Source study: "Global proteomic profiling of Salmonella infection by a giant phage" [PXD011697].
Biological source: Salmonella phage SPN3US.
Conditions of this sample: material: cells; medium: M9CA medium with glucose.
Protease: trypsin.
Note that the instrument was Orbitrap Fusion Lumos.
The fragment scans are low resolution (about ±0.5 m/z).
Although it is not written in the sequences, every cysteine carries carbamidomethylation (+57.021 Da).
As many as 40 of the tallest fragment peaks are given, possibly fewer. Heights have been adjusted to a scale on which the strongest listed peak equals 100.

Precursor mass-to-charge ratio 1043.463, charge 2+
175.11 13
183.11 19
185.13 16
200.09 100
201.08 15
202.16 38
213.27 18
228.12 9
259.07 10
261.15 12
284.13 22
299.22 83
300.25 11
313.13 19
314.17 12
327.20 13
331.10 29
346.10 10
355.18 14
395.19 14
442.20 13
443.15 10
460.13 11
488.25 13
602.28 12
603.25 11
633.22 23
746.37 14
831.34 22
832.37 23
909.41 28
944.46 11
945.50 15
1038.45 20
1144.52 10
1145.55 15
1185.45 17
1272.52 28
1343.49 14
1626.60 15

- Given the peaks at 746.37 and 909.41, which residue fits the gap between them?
  The two peaks differ by 163.04; this matches tyrosine (Y), residue mass 163.06.

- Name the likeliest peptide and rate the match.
  NSEEPDAASFEYICNALR [confident, 99%]

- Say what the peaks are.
  y1 (175.11), b2-NH3 (185.13), b2 (202.16), b3-H2O (313.13), b3 (331.10), b4-H2O (442.20), b4 (460.13), y5 (633.22), y6 (746.37), y7 (909.41), y8 (1038.45), y9 (1185.45), y10 (1272.52), y11 (1343.49), y14 (1626.60)

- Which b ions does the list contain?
  b2, b3 and b4.

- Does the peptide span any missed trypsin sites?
  It has none.